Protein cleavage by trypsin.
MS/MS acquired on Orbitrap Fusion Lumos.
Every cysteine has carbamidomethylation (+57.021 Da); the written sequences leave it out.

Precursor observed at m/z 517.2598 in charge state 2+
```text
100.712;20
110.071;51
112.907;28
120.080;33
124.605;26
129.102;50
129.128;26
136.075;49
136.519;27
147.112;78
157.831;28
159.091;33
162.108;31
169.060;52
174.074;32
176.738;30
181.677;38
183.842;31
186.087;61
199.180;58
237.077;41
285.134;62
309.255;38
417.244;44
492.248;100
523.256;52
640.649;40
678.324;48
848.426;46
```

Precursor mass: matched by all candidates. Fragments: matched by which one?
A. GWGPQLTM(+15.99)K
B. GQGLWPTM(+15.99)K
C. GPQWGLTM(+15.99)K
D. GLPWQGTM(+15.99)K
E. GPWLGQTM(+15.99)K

Best fit: B

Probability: 0.99
Fragment matches:
ion	m/z
y4	492.25
y1	147.11
b2	186.09
b2-NH3	169.06
y1-H2O	129.10
y5	678.32
y7	848.43
W immonium	159.09